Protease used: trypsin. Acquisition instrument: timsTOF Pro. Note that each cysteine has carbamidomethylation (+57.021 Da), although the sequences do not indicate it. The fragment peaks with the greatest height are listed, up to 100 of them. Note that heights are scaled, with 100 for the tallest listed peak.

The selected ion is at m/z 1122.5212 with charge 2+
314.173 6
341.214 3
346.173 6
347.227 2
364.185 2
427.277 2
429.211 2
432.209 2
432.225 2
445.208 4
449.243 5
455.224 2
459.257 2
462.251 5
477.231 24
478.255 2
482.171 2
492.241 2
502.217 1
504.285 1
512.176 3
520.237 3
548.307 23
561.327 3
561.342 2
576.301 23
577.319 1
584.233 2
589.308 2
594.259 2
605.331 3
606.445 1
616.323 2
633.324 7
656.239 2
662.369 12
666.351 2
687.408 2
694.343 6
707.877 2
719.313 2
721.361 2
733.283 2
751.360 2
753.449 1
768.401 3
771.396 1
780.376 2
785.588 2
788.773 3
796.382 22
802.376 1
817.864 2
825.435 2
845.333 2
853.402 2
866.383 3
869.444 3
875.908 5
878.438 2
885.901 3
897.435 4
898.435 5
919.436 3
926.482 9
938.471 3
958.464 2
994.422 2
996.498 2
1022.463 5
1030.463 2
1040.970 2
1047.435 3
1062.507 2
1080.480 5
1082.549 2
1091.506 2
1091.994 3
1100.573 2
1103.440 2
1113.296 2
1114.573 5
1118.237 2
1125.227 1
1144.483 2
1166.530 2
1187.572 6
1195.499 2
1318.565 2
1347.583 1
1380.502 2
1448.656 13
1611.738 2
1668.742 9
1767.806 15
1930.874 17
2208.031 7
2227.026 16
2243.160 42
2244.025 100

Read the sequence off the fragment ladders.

The neutral mass is 2243.028 Da for the 2+ precursor at m/z 1122.5212.

y series | from C-terminus | start H2O + H+ (19.018):
y(n) 347.227: +328.209 = an unread stretch
y(n) 462.251: +115.024 = D
y(n) 561.327: +99.076 = V
y(n) 662.369: +101.042 = T
y(n) 825.435: +163.066 = Y
y(n) 926.482: +101.047 = T
y(n) 1187.572: +261.090 = perhaps C(+57.02) + T, or M(+15.99) + N (order unknown)
y(n) 1448.656: +261.084 = perhaps C(+57.02) + T, or M(+15.99) + N (order unknown)
y(n) 1611.738: +163.082 = Y
y(n) 1668.742: +57.004 = G
y(n) 1767.806: +99.064 = V
y(n) 1930.874: +163.068 = Y
From: last y ion; to: whole peptide (MH+); difference: 313.16 = an unread stretch

Series: b; read from: N-terminus; start: a proton (1.007):
b(n) 314.173: +313.166 = an unread stretch
b(n) 477.231: +163.058 = Y
b(n) 576.301: +99.070 = V
b(n) 633.324: +57.023 = G
b(n) 796.382: +163.058 = Y
b(n) 897.435: +101.053 = T
b(n) 1144.483: +247.048 = perhaps C(+57.02) + S (order unknown)
b(n) 1318.565: +174.082 = a mass that would fit S + S

Joining the ladders at b 897.435 and y 1187.572: 160.04 = C(+57.02)
Joining the ladders at b 1144.483 and y 1187.572: 87.01 = S

Result: <gap 313.166>YVGYTCS<gap 174.082>TYTVD<gap 328.209>, incomplete where a mass is shown.

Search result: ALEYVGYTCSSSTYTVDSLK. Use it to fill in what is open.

ALE accounts for the 313.166 gap (calc. 313.164).
SS accounts for the 174.082 gap (calc. 174.064).
SLK accounts for the 328.209 gap (calc. 328.211).
Total: 2243.030 Da calculated, 2243.028 Da from the precursor.

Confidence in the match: 99%
Peak identities: 314.173 b3; 346.173 internal YTV-H2O; 347.227 y3; 364.185 internal YTV; 462.251 y4; 477.231 b4; 482.171 internal GYTC; 512.176 internal YTCS; 548.307 a5; 561.327 y5; 576.301 b5; 605.331 a6; 633.324 b6; 662.369 y6; 796.382 b7; 825.435 y7; 869.444 a8; 875.908 y16-NH3^2+; 897.435 b8; 926.482 y8; 996.498 y9-NH3; 1030.463 y18^2+; 1082.549 y10-H2O; 1144.483 b10; 1187.572 y11; 1318.565 b12; 1448.656 y13; 1611.738 y14; 1668.742 y15; 1767.806 y16; 1930.874 y17; 2244.025 precursor